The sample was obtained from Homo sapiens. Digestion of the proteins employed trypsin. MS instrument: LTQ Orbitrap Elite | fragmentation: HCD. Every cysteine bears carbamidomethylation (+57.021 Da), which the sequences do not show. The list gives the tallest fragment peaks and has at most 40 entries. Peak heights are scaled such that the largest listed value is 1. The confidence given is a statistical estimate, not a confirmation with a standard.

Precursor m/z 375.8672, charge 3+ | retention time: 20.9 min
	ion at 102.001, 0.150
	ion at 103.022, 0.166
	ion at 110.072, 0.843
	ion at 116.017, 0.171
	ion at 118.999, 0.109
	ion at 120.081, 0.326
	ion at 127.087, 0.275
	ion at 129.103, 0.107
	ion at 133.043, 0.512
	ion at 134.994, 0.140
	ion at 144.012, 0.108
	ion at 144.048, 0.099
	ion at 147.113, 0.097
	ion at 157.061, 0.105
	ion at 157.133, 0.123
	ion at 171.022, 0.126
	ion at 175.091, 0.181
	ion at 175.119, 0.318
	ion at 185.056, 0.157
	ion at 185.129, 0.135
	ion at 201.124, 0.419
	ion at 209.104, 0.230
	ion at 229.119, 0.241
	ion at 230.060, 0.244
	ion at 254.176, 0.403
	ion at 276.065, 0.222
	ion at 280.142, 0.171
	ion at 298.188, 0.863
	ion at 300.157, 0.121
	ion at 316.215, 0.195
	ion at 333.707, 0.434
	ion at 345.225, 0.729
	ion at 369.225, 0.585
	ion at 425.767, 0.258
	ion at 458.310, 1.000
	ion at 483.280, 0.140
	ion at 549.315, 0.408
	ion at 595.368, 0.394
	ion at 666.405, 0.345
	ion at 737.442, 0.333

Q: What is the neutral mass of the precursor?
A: A neutral mass of 1124.580 Da follows from (m/z − 1.00728) × 3.

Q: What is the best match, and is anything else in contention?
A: CDLAAHLGLR
ID confidence: 0.99

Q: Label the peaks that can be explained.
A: imm(H) = 110.072, a1 = 133.043, LA-CO internal = 157.133, y1 = 175.119, LA internal = 185.129, DL-CO internal = 201.124, AH internal = 209.104, DL internal = 229.119, b2 = 276.065, AAH internal = 280.142, y5++ = 298.188, DLA internal = 300.157, y6++ = 333.707, y3 = 345.225, y7++ = 369.225, y8++ = 425.767, y4 = 458.310, y9++ = 483.280, y5 = 595.368, y6 = 666.405, y7 = 737.442

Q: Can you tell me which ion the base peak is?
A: The ion observed at m/z 458.310 is y4. It represents the last 4 residues (LGLR), charge 1+.

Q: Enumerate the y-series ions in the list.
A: y1, y3, y4, y5, y6, y7, y8 and y9.

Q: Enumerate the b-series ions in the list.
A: b2.

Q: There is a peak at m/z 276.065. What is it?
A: m/z 276.065 corresponds to b2, i.e. the first 2 residues (CD), charge 1+.